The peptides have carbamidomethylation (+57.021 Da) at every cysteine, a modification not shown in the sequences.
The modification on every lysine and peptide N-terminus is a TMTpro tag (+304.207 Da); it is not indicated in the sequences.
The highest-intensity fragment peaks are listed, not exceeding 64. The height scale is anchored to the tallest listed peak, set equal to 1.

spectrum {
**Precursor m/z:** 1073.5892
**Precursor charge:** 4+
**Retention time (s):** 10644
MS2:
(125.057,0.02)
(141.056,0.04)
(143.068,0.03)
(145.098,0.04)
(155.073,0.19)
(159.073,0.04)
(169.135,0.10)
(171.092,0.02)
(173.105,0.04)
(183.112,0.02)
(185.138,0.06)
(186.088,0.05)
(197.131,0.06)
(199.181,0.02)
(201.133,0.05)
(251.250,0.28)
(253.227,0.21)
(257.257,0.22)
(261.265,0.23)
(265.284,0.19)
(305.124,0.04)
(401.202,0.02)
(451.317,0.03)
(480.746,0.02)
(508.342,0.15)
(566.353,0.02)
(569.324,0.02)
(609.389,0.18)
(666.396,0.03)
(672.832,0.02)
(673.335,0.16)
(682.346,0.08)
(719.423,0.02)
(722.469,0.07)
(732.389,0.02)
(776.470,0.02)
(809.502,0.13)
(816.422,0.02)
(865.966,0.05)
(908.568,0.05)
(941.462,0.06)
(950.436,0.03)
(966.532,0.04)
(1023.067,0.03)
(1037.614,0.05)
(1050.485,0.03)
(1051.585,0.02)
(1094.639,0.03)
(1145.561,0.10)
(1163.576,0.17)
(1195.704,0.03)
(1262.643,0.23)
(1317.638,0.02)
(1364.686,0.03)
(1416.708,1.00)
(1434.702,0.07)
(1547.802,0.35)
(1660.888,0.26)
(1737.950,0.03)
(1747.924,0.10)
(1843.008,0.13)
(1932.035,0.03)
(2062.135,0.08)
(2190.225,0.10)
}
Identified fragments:
1416.708 b12-H2O
1547.802 b13
1660.888 b14
1262.643 b10
609.389 y3
1163.576 b9
508.342 y2
1843.008 b16-H2O
809.502 y5
1747.924 b15
2190.225 y18
1145.561 b9-H2O
2062.135 y17
1434.702 b12
722.469 y4
186.088 int. GQ
908.568 y6
1037.614 y7
1023.067 y17-NH3++
1050.485 b8
1195.704 y9
1932.035 b17
451.317 y1
1094.639 y8
732.389 b5
Possible identities:
* DGPSAGCTIVTALLSLALGQPVLQNLAMTGEVSLTGK: 99%
Error: -4.4 ppm
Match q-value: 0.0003
Protein match: Lon protease homolog, mitochondrial (Lonp1, A0A9J7G0I4)
Measured neutral mass: 4290.328 Da
Order not fixed by the main ion series: D1-A5, G6-T8, T11-A12, L16-A17, L18-G19, P21-M28

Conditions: The sample material stems from Cricetulus griseus. Sample conditions: run type: fraction series; strain: CHO-K1 GS; material: cells; extract: tryptic peptides, high pH reversed-phase fraction; fraction: fraction 1. Protease used: trypsin. Mass spectrometer used: timsTOF Pro.